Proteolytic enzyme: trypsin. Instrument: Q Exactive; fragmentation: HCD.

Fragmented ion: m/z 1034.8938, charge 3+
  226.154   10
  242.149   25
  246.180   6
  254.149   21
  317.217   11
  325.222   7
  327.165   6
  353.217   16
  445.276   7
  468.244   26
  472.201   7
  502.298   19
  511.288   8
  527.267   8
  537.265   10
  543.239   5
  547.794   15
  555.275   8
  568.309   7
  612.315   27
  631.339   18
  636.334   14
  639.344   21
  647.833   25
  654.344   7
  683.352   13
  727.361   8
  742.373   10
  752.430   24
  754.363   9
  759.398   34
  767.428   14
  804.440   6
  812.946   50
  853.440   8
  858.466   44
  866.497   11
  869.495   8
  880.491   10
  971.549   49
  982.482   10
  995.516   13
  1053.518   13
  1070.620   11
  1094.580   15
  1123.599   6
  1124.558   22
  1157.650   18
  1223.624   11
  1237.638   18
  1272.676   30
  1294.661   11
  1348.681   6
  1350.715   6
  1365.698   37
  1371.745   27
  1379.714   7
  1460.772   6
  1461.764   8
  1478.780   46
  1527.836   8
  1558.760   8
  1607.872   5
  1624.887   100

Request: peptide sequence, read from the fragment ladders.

For the precursor at m/z 1034.8938 in charge state 3+, the neutral mass is 3101.660 Da.

y series, reading in from the C-terminus, initial value water plus a proton (19.018):
y2 246.180: +227.162 = a gap (could be K + V, in either order)
y3 317.217: +71.037 = A
y4 445.276: +128.059 = Q
y5 502.298: +57.022 = G
y6 631.339: +129.041 = E
y7 759.398: +128.059 = Q
y8 858.466: +99.068 = V
y9 971.549: +113.083 = L/I
y10 1070.620: +99.071 = V
y11 1157.650: +87.030 = S
y12 1272.676: +115.026 = D
y13 1371.745: +99.069 = V
y? 1527.836: +156.091 = a gap (could be R, or G + V, in either order)
y? 1624.887: +97.051 = P
MH+ minus the last y ion: 1477.78 = an unread stretch

Beginning at a proton (1.007), read the b ions from the N-terminus:
b2 242.149: +241.142 = a gap (could be L/I + Q, in either order)
b? 568.309: +326.160 = an unread stretch
b? 639.344: +71.035 = A
b? 752.430: +113.086 = L/I
b? 880.491: +128.061 = Q
b? 995.516: +115.025 = D
b? 1094.580: +99.064 = V
b? 1223.624: +129.044 = E
b? 1294.661: +71.037 = A
b? 1365.698: +71.037 = A
b? 1478.780: +113.082 = L/I

Combined: [gap 241.142][gap 326.160]ALQDVEAALP[gap 156.091]VDSVLVQEGQA[gap 227.162]. These steps give only the mass of each gap. L stands for leucine or isoleucine, which have the same mass.

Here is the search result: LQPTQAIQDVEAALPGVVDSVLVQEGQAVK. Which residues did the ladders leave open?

241.142: LQ, 241.143 by calculation
326.160: PTQ, 326.159 by calculation
156.091: GV, 156.090 by calculation
227.162: VK, 227.163 by calculation
The peptide's calculated mass is 3101.661 Da.

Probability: 99%
Fragment annotation: b2 (242.149), y2 (246.180), int(PGV) (254.149), y3 (317.217), int(QPT) (327.165), int(AALP) (353.217), y4 (445.276), int(PGVVD) (468.244), int(QDVE) (472.201), y5 (502.298), int(PTQAI) (511.288), int(PGVVDS) (555.275), b5 (568.309), y6 (631.339), b6 (639.344), y7-NH3 (742.373), b7 (752.430), y7 (759.398), y16-NH3 2+ (804.440), y16 2+ (812.946), y8 (858.466), y17 2+ (869.495), b8 (880.491), y9 (971.549), b9 (995.516), y10 (1070.620), b10 (1094.580), y11 (1157.650), b11 (1223.624), y12 (1272.676), b12 (1294.661), b13-NH3 (1348.681), b13 (1365.698), y13 (1371.745), b14-H2O (1460.772), b14-NH3 (1461.764), b14 (1478.780), y15 (1527.836), y16-NH3 (1607.872), y16 (1624.887)